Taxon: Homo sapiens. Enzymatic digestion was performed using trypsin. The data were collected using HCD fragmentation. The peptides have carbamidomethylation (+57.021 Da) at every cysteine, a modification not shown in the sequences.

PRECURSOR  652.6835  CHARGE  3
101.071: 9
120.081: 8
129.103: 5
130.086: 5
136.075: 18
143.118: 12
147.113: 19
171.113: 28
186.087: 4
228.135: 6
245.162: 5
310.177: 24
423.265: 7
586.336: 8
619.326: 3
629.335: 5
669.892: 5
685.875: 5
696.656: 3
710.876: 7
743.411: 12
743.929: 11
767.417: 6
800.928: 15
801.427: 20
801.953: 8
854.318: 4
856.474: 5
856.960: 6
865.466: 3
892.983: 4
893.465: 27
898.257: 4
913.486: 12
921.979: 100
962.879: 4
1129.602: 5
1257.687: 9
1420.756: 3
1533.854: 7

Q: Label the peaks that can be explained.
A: y1 147.11, y2 310.18, y3 423.27, y11++ 743.41, y12++ 800.93, y14++ 893.47, y15++ 921.98, b2 171.11, b3 228.14, y1-H2O 129.10, y1-NH3 130.09, a2 143.12, int(GQ) 186.09, imm. Q 101.07, imm. F 120.08, imm. Y 136.08, y12++ iso1 801.43

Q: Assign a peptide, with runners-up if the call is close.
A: LGGQDFNQRLLQYLYK
ID confidence: secure

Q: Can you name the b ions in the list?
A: b2 and b3.

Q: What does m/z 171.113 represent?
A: m/z 171.113 is b2: the first 2 residues (LG), charge 1+.